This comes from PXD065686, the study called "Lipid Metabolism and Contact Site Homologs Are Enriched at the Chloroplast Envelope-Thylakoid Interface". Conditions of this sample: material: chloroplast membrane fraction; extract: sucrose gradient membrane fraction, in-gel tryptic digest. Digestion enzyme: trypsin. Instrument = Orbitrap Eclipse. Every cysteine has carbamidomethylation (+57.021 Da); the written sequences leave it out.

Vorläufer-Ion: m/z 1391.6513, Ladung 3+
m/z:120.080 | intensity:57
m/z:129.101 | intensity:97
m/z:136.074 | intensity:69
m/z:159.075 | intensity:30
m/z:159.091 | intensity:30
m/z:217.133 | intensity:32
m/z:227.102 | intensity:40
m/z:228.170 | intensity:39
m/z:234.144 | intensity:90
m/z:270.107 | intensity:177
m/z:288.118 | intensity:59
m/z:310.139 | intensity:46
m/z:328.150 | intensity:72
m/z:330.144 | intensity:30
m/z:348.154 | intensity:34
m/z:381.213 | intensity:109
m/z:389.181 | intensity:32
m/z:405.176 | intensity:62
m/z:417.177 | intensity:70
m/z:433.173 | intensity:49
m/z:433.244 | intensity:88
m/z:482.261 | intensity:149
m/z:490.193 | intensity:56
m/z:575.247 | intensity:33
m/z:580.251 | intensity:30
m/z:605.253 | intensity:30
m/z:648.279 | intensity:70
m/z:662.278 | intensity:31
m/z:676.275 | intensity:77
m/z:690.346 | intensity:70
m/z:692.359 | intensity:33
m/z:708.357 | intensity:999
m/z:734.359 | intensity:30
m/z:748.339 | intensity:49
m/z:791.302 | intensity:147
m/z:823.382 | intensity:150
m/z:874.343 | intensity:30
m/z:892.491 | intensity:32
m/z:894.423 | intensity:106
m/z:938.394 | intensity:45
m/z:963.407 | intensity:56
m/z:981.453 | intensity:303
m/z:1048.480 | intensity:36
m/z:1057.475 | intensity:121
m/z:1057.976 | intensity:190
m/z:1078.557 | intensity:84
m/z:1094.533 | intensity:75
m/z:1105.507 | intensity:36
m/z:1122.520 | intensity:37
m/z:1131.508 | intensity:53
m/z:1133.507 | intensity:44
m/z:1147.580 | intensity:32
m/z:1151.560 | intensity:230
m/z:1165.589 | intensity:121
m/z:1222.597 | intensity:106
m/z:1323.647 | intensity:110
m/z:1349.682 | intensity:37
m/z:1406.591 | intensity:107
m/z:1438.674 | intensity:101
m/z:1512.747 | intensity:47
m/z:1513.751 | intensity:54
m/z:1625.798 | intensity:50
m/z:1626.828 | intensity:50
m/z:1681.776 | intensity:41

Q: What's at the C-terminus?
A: K = lysine.

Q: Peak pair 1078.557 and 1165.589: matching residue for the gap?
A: A difference of 87.032 is observed; it matches serine (S), residue mass 87.032.

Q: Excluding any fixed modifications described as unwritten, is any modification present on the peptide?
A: No reportable modification.

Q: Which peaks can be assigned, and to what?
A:
mz,ion
234.144,y2+ +SK
381.213,y3+ +F
482.261,y4+ +T
708.357,y6+ +PE
823.382,y7+ +D
894.423,y8+ +A
981.453,y9+ +S
1094.533,y10+ +L
1151.560,y11+ +G
1222.597,y12+ +A
1323.647,y13+ +T
1438.674,y14+ +D
1681.776,y16+ +GW
1057.475,y20++
228.170,b2+ +VK
892.491,b8+
1078.557,b10+ +GE
1165.589,b11+ +S
1349.682,b13+ +PS
1512.747,b14+ +Y
1625.798,b15+ +L
129.101,y1-H2O+
690.346,y6-H2O+
1048.480,y20-H2O++
1147.580,b11-H2O+
159.075,int(TG)
227.102,int(PE)
270.107,int(PGD)
288.118,int(TGE)
310.139,int(PET-H2O)
328.150,int(PET)
330.144,int(PSY-H2O)
348.154,int(PSY)
389.181,int(GPFS)
417.177,int(FPGD)
433.173,int(PGDY)
490.193,int(PGDYG)
605.253,int(PFSGES)
676.275,int(PGDYGW)
120.080,Imm-F
136.074,Imm-Y
159.091,Imm-W
1057.976,y20++ M+1
1513.751,b14+ M+1

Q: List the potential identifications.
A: {"VKYLGPFSGESPSYLTGEFPGDYGWDTAGLSADPETFSK": "99%"}

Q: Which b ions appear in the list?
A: b2, b8, b10, b11, b13, b14 and b15.